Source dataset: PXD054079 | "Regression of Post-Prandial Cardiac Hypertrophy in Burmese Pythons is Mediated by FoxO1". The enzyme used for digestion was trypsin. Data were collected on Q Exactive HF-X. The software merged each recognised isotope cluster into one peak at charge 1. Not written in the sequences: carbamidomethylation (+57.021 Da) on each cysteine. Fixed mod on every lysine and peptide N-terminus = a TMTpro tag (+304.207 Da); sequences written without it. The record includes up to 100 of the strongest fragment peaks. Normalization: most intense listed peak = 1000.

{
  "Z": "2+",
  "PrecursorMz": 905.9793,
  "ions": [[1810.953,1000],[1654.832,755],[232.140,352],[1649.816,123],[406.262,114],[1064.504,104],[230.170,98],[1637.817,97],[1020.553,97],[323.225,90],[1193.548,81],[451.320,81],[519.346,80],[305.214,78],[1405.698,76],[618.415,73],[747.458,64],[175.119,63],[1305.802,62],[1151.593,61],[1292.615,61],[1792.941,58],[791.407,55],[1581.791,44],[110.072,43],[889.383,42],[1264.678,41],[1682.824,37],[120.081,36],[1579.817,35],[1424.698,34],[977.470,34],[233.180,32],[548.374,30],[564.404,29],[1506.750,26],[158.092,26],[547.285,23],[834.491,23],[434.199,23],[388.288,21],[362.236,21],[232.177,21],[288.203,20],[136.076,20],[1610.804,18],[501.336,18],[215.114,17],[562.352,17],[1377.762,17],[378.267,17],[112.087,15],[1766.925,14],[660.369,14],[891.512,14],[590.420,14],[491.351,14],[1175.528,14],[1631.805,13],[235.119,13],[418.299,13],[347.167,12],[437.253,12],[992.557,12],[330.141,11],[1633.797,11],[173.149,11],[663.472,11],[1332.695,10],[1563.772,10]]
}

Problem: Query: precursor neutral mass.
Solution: Neutral mass = 2 × (m/z − 1.00728) = 1809.944 Da.

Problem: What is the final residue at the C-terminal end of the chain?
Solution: R, that is, arginine.

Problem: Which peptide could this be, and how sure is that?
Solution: TLVESGEMILSDGR
Confidence in the match: 0.99

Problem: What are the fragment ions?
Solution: 175.119 y1 | 232.140 y2 | 347.167 y3 | 434.199 y4 | 547.285 y5 | 660.369 y6 | 791.407 y7 | 977.470 y9 | 1064.504 y10 | 1193.548 y11 | 1292.615 y12 | 1405.698 y13 | 406.262 b1 | 519.346 b2 | 618.415 b3 | 747.458 b4 | 834.491 b5 | 891.512 b6 | 1020.553 b7 | 1151.593 b8 | 1264.678 b9 | 1377.762 b10 | 1579.817 b12 | 158.092 y1-NH3 | 215.114 y2-NH3 | 330.141 y3-NH3 | 1175.528 y11-H2O | 501.336 b2-H2O | 378.267 a1 | 491.351 a2 | 590.420 a3 | 992.557 a7 | 1810.953 precursor | 112.087 Imm-R-NH3 | 305.214 tag ion

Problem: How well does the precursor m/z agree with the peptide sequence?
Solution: Calculated m/z: 905.9806; error: -1.5 ppm.

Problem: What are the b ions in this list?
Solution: b1, b2, b3, b4, b5, b6, b7, b8, b9, b10 and b12.

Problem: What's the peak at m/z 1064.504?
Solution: m/z 1064.504 represents y10, namely the last 10 residues (SGEMILSDGR), charge 1+.

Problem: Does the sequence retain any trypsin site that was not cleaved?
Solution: Missed cleavages: none.